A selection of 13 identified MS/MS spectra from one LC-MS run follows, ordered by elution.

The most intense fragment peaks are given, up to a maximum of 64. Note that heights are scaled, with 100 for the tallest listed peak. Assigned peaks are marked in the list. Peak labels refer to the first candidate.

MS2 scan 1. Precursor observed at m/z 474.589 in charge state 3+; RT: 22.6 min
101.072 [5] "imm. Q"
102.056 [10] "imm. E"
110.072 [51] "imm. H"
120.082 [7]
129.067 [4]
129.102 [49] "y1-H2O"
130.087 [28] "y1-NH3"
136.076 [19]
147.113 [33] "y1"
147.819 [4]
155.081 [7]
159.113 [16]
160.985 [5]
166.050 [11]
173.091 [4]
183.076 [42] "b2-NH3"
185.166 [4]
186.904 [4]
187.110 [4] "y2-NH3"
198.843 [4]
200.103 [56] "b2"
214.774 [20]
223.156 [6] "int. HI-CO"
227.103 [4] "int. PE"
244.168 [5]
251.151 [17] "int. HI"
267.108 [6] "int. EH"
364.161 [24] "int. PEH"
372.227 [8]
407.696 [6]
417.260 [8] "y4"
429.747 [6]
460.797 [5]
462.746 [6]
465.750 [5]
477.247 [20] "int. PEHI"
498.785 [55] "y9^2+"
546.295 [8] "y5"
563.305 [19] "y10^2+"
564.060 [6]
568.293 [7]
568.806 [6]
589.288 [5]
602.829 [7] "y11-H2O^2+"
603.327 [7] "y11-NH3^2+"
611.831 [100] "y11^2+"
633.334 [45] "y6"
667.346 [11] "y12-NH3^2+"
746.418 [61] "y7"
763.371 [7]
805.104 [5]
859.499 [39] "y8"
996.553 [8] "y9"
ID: AQPEHIISEGRGK
P(correct): 99%
Bond coverage: 9 of 12
Organism: Mus musculus
Order not fixed by the main ion series: A1-Q2, G10-G12

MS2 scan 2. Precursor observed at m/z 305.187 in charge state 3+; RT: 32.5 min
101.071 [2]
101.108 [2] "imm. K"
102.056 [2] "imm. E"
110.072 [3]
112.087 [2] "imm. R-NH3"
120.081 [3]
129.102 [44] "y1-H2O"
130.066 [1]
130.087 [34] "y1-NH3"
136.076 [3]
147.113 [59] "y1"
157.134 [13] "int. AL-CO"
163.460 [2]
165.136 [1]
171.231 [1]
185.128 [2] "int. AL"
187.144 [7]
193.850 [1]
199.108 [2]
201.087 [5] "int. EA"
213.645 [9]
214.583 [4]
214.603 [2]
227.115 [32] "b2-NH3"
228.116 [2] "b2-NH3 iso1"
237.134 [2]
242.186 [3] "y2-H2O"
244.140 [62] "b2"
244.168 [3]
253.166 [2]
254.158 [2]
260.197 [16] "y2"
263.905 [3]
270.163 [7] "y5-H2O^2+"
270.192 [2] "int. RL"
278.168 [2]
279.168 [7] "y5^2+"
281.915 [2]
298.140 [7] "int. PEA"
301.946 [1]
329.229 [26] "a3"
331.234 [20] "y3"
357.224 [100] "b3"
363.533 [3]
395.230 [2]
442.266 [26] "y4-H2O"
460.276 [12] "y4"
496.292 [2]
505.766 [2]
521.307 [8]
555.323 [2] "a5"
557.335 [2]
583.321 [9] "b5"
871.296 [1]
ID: SRLPEALK
P(correct): 99%
Bond coverage: 6 of 7
Organism: Mus musculus
Order not fixed by the main ion series: S1-R2

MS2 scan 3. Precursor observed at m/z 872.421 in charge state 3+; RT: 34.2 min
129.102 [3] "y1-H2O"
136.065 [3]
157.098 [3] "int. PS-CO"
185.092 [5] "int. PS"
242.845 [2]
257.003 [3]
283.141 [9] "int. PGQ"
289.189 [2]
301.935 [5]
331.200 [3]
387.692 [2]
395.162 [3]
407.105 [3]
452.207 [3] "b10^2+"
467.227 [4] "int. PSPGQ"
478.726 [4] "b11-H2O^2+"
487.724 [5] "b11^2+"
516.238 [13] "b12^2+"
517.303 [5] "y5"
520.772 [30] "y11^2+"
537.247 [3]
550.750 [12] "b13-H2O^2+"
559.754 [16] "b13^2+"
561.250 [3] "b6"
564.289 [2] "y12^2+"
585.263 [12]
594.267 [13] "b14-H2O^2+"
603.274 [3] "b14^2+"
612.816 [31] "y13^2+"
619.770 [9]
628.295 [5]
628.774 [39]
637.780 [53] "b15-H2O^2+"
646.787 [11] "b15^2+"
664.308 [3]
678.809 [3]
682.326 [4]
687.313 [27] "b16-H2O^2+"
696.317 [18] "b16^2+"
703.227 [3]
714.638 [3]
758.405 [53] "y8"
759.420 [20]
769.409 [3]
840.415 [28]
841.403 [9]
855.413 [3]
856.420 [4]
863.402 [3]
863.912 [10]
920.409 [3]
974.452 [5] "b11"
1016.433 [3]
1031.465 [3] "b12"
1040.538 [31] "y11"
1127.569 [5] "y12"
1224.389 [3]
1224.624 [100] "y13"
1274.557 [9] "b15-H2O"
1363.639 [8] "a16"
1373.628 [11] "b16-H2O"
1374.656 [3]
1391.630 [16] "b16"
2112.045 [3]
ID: GAHAHSGPTSAGSSSVPSPGQPGSPSVSK
P(correct): 90%
Bond coverage: 12 of 28
Organism: Mus musculus
Order not fixed by the main ion series: G1-S6, G7-S10, P19-Q21, P22-S24, P25-K29

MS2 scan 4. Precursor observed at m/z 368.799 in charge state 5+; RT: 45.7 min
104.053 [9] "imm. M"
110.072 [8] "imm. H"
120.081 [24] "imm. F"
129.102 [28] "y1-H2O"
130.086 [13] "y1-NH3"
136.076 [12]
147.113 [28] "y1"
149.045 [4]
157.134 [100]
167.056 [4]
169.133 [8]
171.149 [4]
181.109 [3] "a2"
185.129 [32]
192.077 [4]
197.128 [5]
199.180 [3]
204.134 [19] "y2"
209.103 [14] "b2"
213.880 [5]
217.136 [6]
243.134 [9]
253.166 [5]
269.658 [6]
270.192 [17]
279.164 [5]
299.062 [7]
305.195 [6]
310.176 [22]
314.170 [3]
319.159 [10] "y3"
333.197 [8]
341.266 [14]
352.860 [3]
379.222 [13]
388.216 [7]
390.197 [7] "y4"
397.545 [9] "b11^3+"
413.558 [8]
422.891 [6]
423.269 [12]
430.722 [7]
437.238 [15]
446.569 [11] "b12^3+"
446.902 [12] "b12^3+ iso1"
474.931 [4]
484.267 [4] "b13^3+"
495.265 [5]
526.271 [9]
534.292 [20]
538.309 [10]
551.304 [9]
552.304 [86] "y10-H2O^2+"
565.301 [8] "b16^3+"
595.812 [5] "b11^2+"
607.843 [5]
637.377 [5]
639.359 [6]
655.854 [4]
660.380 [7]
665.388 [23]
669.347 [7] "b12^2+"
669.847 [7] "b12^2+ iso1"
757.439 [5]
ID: AHEGARPMRAIFLADGK
P(correct): 90%
Bond coverage: 7 of 16
Organism: Mus musculus
Order not fixed by the main ion series: A1-H2, E3-I11

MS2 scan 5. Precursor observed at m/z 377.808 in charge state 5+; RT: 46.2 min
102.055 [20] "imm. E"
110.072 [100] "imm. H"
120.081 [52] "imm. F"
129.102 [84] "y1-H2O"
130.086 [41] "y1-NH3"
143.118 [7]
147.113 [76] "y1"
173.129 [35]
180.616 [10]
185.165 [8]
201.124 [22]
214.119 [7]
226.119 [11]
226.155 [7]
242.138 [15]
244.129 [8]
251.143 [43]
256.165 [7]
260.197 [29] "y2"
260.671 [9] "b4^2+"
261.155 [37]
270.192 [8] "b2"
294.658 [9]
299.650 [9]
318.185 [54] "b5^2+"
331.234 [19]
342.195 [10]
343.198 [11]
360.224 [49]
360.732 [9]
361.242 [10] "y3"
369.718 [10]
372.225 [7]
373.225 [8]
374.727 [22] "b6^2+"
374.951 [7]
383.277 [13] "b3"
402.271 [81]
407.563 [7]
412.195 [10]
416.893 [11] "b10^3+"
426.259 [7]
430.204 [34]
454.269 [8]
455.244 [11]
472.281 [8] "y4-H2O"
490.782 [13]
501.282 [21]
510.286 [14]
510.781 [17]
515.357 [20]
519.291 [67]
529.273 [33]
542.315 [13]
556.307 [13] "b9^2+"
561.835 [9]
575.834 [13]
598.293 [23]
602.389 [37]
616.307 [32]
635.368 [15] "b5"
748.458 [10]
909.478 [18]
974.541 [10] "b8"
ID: RLIHDLPEHHFETLK
P(correct): 99%
Bond coverage: 11 of 14
Organism: Mus musculus
Order not fixed by the main ion series: R1-L2, P7-E8, F11-E12
Probable co-eluting peptide: ERSGVSLAALK [z=3] - 331.23: y3 | 402.27: y4 | 430.20: b4 | 515.36: y5 | 529.27: b5 | 602.39: y6 | 616.31: b6

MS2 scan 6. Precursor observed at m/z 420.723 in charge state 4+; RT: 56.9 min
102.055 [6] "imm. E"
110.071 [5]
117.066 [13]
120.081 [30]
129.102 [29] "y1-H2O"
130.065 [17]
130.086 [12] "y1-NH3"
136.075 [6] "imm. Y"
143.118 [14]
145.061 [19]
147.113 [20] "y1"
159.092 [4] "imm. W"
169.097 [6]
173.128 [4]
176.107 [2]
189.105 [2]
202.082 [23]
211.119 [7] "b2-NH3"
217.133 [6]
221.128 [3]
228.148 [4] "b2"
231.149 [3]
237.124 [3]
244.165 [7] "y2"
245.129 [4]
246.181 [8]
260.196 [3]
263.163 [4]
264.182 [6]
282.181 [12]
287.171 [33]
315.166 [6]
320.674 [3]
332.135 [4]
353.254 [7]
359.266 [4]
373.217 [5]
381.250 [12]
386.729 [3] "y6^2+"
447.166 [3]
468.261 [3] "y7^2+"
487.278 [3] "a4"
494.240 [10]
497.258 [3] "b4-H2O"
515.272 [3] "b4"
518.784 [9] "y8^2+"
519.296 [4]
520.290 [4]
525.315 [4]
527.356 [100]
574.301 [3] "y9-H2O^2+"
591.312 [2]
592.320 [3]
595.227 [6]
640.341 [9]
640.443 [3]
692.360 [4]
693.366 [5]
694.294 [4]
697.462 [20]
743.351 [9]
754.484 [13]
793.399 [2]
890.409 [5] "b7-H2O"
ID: ARWTETYVRWSPK
P(correct): 90%
Bond coverage: 7 of 12
Organism: Mus musculus
Order not fixed by the main ion series: A1-R2, W3-T4, V8-S11

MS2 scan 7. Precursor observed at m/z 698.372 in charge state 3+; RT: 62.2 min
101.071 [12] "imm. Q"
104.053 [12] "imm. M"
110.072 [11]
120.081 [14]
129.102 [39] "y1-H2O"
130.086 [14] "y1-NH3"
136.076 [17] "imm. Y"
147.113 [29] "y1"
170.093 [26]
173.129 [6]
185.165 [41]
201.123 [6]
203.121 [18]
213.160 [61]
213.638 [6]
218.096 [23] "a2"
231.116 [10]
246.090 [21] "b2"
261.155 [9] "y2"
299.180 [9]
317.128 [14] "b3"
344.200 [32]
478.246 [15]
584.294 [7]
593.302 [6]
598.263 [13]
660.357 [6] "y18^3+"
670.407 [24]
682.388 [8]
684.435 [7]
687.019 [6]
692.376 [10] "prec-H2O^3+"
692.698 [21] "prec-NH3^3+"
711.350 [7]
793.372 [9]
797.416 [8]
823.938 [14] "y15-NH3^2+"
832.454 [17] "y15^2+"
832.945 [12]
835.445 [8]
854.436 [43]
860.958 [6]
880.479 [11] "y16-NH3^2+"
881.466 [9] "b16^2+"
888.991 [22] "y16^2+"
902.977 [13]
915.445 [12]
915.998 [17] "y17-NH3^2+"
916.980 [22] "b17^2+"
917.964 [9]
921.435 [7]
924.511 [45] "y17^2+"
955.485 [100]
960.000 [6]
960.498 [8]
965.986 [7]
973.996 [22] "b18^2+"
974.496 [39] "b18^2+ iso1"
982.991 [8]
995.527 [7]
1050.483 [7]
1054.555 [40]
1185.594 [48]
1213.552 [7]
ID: NMALSIAERYRAQGISANK
P(correct): 90%
Bond coverage: 7 of 18
Organism: Mus musculus
Order not fixed by the main ion series: S5-S16

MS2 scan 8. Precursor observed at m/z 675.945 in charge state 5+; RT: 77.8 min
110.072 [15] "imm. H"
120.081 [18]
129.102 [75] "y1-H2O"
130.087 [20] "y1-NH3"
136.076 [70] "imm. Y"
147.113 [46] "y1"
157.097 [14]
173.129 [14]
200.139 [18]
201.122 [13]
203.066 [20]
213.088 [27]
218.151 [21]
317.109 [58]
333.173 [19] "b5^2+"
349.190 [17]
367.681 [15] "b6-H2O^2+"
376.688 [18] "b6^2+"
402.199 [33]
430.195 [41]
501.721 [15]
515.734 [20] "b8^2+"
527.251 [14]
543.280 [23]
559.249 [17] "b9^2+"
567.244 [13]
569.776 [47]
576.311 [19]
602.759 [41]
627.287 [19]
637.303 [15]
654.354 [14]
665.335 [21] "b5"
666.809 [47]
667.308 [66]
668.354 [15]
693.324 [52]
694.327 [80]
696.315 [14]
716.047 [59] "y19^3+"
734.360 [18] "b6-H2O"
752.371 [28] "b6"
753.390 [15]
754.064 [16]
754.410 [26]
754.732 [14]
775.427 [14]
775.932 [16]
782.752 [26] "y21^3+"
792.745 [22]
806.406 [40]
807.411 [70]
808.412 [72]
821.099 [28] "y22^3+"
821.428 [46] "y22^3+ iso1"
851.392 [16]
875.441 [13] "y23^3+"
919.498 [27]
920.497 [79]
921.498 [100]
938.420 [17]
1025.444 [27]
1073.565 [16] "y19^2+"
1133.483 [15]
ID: RHLEESYDSLSDELARLQAHETVHEVALK
P(correct): 90%
Bond coverage: 7 of 28
Organism: Mus musculus
Order not fixed by the main ion series: R1-E5, S11-L28

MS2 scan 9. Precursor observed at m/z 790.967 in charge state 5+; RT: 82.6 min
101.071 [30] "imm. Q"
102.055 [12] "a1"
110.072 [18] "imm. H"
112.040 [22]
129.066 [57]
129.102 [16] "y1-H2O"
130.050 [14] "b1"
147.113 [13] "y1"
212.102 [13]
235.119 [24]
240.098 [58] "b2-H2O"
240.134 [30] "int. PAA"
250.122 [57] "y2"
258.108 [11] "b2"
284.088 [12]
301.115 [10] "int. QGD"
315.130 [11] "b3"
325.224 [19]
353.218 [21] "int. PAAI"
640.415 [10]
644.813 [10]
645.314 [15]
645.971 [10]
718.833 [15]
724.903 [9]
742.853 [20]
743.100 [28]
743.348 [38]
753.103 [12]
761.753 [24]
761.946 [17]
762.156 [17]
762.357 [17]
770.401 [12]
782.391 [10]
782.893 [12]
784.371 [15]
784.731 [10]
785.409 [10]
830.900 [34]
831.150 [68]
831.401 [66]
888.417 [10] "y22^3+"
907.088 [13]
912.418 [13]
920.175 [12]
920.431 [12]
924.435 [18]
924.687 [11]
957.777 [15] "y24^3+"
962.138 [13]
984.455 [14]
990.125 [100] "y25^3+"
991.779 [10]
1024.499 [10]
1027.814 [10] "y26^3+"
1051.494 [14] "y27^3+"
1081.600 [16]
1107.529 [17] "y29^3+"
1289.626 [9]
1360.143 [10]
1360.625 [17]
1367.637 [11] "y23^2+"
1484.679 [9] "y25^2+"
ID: (ac)-SQGDSNPAAIPHAAEDIQGDDRWMSQHNRFVLDCK
P(correct): 90%
Bond coverage: 12 of 34
Organism: Mus musculus
Order not fixed by the main ion series: D4-N6, P7-A8, A14-D33

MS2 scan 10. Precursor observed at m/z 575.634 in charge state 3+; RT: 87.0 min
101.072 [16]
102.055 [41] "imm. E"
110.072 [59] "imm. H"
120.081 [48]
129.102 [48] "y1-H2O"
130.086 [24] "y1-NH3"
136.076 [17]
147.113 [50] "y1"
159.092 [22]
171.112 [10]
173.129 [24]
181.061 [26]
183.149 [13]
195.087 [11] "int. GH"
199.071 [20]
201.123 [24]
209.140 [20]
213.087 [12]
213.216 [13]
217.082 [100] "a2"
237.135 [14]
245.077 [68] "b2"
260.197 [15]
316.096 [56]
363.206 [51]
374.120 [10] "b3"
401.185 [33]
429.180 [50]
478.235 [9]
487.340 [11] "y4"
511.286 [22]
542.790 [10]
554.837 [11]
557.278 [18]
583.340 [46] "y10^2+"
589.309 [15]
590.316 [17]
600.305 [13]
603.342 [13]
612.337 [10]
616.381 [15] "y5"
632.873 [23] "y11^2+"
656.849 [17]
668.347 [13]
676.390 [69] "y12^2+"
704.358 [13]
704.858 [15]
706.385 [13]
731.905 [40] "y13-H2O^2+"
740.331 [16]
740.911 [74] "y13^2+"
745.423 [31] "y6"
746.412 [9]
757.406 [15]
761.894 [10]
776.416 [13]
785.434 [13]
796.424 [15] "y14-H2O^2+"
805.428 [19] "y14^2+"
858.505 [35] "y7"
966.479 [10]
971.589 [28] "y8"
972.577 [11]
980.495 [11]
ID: DEESVGHLLEEALRK
P(correct): 99%
Bond coverage: 11 of 14
Organism: Mus musculus
Order not fixed by the main ion series: G6-H7, A12-R14

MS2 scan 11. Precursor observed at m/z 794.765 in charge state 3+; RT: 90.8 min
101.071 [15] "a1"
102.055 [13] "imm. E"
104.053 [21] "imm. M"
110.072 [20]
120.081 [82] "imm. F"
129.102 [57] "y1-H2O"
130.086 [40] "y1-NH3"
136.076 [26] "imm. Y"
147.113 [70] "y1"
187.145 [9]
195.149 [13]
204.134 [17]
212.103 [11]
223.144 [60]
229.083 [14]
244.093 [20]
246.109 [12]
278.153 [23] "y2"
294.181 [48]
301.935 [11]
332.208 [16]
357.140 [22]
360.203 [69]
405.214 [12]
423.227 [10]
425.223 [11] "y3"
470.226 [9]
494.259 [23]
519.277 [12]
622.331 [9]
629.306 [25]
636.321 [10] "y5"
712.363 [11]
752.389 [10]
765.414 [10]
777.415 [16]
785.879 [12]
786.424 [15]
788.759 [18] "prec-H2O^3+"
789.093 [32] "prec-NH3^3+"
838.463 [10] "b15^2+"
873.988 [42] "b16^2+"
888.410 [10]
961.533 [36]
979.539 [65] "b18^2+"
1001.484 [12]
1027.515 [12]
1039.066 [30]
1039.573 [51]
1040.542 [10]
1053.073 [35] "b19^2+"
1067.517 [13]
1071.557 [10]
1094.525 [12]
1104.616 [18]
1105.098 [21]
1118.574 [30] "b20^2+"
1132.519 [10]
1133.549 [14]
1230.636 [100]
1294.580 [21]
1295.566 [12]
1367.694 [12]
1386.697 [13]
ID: QILRTEGAFGLYRGLAPNFMK
P(correct): 90%
Bond coverage: 5 of 20
Organism: Mus musculus
Order not fixed by the main ion series: Q1-L15, P17-N18

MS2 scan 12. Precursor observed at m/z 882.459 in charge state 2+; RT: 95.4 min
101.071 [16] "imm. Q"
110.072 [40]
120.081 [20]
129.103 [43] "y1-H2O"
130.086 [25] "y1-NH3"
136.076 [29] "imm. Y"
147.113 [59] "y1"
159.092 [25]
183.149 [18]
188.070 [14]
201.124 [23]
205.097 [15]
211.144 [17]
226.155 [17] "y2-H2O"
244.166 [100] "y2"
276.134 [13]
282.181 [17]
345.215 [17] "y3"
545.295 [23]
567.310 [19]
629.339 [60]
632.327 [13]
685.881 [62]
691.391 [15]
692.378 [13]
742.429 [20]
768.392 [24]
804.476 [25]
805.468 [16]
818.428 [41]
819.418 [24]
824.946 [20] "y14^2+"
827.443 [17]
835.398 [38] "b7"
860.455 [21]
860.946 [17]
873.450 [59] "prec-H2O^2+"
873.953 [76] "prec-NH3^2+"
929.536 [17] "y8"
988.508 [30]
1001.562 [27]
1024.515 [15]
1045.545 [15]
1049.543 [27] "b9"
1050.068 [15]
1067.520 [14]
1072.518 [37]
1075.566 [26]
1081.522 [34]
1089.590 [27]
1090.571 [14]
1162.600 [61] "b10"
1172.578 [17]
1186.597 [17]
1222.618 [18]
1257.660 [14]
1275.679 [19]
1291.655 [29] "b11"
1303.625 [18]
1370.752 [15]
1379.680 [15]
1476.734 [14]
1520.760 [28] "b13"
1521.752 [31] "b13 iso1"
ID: DYTRALDTLLEQTPK
P(correct): 90%
Bond coverage: 8 of 14
Organism: Mus musculus
Order not fixed by the main ion series: Y2-D7, T8-L9

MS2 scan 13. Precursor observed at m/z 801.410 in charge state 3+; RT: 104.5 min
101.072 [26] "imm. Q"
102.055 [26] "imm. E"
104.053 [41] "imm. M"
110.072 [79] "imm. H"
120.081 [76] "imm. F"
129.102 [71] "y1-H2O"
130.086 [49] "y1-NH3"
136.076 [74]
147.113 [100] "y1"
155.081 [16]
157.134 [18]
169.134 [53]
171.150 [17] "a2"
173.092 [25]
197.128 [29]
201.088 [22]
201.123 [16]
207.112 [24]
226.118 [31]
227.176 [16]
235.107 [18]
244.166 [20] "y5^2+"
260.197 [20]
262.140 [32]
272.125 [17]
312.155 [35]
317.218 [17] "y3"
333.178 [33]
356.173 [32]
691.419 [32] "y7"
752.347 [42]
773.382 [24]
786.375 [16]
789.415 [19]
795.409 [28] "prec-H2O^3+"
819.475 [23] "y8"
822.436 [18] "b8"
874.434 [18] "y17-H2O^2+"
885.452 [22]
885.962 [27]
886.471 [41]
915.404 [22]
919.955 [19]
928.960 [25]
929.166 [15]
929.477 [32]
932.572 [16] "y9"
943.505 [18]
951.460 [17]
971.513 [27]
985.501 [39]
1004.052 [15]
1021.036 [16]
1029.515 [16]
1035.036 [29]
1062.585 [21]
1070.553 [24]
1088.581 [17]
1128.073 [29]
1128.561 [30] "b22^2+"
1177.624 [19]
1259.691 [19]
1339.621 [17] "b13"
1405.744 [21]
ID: VVGIHMQGIGCDEMLQGFAVAVK
P(correct): 90%
Bond coverage: 8 of 22
Organism: Mus musculus
Order not fixed by the main ion series: V1-G8, I9-E13, G17-F18, A19-V20, A21-V22

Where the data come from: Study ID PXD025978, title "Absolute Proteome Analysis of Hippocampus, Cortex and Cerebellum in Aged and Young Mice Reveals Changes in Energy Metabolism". The biological material was derived from Mus musculus. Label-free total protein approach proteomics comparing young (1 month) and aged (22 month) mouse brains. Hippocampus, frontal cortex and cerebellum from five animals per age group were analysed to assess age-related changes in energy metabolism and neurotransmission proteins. Conditions of this sample: strain: C57BL/10J; extract: SDS lysate, MED FASP LysC and trypsin digest. Digestion protease: trypsin. Setup: Q Exactive HF, HCD.